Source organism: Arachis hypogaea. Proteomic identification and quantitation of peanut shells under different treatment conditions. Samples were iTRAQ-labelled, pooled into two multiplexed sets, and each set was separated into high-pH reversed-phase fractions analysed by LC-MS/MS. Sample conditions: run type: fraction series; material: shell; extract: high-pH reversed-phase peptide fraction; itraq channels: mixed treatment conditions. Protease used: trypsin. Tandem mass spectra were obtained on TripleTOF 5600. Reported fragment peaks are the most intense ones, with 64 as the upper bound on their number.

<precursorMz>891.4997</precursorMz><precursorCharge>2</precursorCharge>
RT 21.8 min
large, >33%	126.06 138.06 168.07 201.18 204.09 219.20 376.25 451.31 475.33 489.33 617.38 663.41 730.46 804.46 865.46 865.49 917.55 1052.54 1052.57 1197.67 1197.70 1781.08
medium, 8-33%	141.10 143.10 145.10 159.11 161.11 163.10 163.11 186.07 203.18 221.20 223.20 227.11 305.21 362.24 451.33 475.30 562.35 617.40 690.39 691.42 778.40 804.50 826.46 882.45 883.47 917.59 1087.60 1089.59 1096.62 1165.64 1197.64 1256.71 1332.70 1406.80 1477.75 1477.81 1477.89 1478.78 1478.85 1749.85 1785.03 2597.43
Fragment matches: 376.25 b1+ | 451.31 y1+ | 730.46 b4+ | 617.38 b3+ | 663.41 y3+ | 1052.57 y6+ | 489.33 b2+ | 1406.80 y9+ | 305.21 cleaved tag | 1165.64 y7+ | 826.46 y4+
Possible identities:
1. (itraq8)-ALQLPEYPDK(itraq8) [0.85]
Precursor error: -18.9 ppm
Observed mass: 1780.985 Da
Stretches of unproven order: P5-E6, P8-D9